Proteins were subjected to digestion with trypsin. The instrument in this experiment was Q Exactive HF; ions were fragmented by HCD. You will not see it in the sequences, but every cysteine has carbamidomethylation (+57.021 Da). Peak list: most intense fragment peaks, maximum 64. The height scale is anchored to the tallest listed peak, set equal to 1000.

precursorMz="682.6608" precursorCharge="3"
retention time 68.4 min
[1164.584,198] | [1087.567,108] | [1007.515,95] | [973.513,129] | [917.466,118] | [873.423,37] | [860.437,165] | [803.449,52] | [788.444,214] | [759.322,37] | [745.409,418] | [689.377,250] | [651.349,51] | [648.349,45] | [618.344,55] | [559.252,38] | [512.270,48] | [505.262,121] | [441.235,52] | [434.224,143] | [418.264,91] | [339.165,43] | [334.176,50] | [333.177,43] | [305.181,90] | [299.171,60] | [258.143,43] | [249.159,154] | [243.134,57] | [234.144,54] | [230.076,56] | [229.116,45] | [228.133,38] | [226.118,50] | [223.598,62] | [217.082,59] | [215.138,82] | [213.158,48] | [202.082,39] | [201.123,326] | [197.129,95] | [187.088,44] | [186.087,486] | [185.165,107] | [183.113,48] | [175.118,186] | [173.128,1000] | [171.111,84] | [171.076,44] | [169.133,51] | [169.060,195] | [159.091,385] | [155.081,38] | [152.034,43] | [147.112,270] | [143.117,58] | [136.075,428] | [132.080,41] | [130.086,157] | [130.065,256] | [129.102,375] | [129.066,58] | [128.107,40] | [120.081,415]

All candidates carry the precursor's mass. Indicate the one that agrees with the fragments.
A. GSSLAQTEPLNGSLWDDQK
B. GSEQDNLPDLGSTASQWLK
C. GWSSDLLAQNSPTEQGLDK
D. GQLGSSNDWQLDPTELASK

Answer: D (GQLGSSNDWQLDPTELASK).

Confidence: 99%
Marked peaks: y1-H2O (129.102) | y1-NH3 (130.086) | y1 (147.112) | Imm-W (159.091) | b2-NH3 (169.060) | b2 (186.087) | b2 M+1 (187.088) | y4-NH3 2+ (201.123) | y2 (234.144) | internal-LGS (258.143) | b3 (299.171) | y3 (305.181) | b4-NH3 (339.165) | y4 (418.264) | internal-PTEL (441.235) | internal-PTELA (512.270) | y6 (648.349) | y7 (745.409) | b8 (759.322) | y8 (860.437) | y9 (973.513)
Further peaks fit a co-eluting peptide: TVDNFVALATGEK (2+), giving y3 (333.177) | y4 (434.224) | y5 (505.262) | y6 (618.344) | y7 (689.377) | y8 (788.444) | y11 (1164.584)